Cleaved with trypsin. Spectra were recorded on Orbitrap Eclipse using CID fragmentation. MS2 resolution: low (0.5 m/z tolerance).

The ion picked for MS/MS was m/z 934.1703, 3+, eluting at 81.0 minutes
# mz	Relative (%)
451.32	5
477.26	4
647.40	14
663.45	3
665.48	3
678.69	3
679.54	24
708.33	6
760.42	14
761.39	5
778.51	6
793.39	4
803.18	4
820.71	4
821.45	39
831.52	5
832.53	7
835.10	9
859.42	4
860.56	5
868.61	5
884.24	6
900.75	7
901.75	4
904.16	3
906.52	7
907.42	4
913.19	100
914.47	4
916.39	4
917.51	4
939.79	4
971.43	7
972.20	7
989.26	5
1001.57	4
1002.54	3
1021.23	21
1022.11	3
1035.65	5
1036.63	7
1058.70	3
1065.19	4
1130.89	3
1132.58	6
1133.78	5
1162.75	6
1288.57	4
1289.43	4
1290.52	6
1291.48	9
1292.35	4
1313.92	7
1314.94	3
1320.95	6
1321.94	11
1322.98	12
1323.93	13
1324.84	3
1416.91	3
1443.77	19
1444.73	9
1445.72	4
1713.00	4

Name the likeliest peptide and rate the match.
(tmtpro)-GDTSM(ox)LK(tmtpro)PTLMAAVPEIMDR
Chance of being right: 99%
Lower-ranked matches: none

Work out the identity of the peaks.
| m/z | ion |
|---|---|
| 663.45 | y5+ |
| 760.42 | y6+ |
| 859.42 | y7+ |
| 1001.57 | y9+ |
| 1132.58 | y10+ |
| 1443.77 | y13+ |
| 1162.75 | y18++ |
| 477.26 | b2+ |
| 679.54 | b7++ |
| 778.51 | b9++ |
| 835.10 | b10++ |
| 900.75 | b11++ |
| 1021.23 | b14++ |
| 1313.92 | b19++ |
| 647.40 | b4-H2O+ |
| 761.39 | y6+ M+1 |
| 1444.73 | y13+ M+1 |

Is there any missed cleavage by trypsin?
No, none.

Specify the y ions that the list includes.
y5, y6, y7, y9, y10, y13 and y18.

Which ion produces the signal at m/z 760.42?
The ion y6+ gives the peak at m/z 760.42; it corresponds to the last 6 residues (PEIMDR), charge 1+.